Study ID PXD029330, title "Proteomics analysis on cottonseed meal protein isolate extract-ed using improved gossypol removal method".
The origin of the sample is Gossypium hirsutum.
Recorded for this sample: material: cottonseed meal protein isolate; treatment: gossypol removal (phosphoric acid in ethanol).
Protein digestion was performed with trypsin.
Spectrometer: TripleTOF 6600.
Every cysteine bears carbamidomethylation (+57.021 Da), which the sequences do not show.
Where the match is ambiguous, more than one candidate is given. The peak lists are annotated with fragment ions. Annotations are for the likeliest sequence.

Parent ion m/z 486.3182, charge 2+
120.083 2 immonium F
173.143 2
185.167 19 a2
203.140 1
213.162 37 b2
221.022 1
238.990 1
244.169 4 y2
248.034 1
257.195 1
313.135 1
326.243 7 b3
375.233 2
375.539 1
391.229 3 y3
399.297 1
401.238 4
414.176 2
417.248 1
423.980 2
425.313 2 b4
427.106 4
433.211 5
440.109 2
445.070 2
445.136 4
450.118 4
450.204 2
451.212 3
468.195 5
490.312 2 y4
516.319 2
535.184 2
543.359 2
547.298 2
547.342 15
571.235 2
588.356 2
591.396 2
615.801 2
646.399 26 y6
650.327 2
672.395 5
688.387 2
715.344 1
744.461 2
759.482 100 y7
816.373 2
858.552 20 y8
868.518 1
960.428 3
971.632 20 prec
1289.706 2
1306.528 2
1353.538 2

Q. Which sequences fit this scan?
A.
1. IVIVGVFPK 99%

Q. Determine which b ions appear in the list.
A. b2, b3 and b4.